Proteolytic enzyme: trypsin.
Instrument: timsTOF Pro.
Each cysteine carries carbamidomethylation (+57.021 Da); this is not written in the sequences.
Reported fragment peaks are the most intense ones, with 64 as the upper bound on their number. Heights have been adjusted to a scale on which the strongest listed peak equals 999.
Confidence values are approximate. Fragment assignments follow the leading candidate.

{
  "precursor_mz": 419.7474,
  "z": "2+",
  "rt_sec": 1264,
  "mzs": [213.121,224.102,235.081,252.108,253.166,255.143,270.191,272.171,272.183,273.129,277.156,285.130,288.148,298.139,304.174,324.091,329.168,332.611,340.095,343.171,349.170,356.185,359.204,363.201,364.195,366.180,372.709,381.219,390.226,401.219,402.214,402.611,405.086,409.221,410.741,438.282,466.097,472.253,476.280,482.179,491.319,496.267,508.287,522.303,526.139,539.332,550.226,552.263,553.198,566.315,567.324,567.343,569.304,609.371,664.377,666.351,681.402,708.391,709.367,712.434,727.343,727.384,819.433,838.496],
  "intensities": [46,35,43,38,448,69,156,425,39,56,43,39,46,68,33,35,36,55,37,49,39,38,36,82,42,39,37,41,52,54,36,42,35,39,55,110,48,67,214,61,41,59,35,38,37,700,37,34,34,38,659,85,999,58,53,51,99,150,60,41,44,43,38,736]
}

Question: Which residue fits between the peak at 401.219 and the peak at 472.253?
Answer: With a residue mass of 71.037, alanine (A) matches the gap of 71.034.

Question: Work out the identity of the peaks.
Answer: 569.304 = y5, 539.332 = a5, 567.324 = b5, 253.166 = b2-17, 272.171 = y2, 270.191 = b2, 438.282 = b4, 363.201 = y6^2, 255.143 = y2-17, 298.139 = int. PAE, 472.253 = y4, 410.741 = prec-18^2, 401.219 = y3, 664.377 = b6

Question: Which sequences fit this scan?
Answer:
- LRPAEPR (confident, 99%)

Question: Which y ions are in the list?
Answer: y2, y3, y4, y5 and y6.

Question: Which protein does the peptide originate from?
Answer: S-adenosylmethionine:tRNA ribosyltransferase-isomerase (queA, B8GVF3), residues 17 to 23.

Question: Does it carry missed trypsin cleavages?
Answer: None present.